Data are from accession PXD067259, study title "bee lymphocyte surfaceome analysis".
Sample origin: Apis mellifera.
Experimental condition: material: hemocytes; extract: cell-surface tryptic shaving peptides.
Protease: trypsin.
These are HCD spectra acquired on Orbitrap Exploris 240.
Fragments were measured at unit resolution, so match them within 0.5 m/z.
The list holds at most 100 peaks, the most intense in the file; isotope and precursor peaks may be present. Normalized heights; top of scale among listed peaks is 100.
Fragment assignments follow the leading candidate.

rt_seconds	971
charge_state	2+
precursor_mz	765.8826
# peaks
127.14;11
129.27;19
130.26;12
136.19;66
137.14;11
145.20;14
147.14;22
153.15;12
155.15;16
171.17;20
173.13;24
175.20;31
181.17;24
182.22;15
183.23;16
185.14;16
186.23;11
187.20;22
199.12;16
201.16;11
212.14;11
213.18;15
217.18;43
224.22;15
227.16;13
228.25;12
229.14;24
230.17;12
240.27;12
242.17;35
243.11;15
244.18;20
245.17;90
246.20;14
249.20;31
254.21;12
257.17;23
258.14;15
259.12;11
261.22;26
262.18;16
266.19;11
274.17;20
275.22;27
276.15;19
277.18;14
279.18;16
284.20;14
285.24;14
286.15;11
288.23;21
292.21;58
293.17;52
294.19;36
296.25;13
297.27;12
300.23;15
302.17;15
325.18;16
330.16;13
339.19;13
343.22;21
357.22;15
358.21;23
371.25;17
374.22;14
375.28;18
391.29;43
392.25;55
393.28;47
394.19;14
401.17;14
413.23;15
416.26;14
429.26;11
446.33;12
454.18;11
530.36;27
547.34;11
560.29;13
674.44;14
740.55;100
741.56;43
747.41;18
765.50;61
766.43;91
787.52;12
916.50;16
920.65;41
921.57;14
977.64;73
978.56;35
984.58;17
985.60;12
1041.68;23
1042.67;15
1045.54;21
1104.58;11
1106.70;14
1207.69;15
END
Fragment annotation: 175.20 (y1 +R) | 288.23 (y2 +I) | 416.26 (y3 +Q) | 530.36 (y4 +N) | 740.55 (y6 +PI) | 984.58 (y8 +PM[+15.9949]) | 1041.68 (y9 +G) | 173.13 (b2 +AT) | 547.34 (b6) | 155.15 (b2-H2O) | 242.17 (b3-H2O) | 343.22 (b4-H2O) | 145.20 (a2) | 741.56 (y6 13C) | 985.60 (y8 13C) | 1042.67 (y9 13C)
Shortlist:
* ATSTEGPM[+15.9949]PINQIR [probable]
Modified residues: oxidation on M8; Precursor mass error: -0.1 ppm; Share of listed intensity explained: 18%; Bonds covered: 8 of 13; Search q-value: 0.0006; Source protein: Eukaryotic translation initiation factor 4 gamma 2 (LOC411154, A0A7M7L7W3); Organism: Apis mellifera; Measured neutral mass: 1529.751 Da